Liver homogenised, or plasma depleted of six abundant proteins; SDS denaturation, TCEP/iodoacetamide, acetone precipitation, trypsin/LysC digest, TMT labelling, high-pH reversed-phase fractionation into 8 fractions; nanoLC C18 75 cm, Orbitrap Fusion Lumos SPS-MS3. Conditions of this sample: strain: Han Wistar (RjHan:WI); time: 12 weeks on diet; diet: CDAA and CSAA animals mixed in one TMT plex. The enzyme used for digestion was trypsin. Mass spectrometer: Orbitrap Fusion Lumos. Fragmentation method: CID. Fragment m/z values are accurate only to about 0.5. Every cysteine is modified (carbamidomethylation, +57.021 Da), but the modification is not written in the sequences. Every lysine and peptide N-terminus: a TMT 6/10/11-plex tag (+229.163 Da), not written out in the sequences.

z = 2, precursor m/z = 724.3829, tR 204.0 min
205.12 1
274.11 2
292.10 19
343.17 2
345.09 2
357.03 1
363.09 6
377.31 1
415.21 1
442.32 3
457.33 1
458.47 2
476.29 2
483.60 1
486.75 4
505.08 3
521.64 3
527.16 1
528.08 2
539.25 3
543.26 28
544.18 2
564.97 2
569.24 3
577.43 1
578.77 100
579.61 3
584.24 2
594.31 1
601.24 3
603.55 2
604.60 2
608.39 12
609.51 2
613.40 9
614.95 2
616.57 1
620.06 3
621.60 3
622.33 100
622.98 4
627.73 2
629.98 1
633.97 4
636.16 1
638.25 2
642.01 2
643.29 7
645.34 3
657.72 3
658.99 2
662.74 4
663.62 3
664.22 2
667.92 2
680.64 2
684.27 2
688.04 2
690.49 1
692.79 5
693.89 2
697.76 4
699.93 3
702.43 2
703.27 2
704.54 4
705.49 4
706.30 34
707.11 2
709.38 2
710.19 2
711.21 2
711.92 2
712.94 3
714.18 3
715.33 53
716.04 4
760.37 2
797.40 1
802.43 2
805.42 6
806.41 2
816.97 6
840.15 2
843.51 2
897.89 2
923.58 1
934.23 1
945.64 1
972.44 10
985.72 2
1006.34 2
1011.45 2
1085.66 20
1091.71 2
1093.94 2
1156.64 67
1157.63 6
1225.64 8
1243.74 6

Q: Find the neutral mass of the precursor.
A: Mass (neutral) 1446.751 Da, computed as (m/z − 1.00728) × 2.

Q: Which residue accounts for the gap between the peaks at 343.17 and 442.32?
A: They sit 99.15 apart, and that matches valine (V) (residue mass 99.07).

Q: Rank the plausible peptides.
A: LVGSQEELASW
P(correct): 0.99
Competing matches: none in contention

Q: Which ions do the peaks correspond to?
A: b9 at 1156.64, parent-H2O(2+) at 715.33, b8 at 1085.66, y2 at 292.10, b7 at 972.44, b10-H2O at 1225.64, y3 at 363.09, b9 M+1 at 1157.63, b10 at 1243.74, b2 at 442.32, b6 at 843.51, y9 at 1006.34, b1 at 343.17

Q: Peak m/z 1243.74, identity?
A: m/z 1243.74 is identified as b10, representing the first 10 residues (LVGSQEELAS), charge 1+.

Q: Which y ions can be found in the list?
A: y2, y3 and y9.

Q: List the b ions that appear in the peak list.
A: b1, b2, b6, b7, b8, b9 and b10.

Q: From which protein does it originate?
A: 26S proteasome non-ATPase regulatory subunit 2 (Psmd2, Q4FZT9), residues 144 to 154.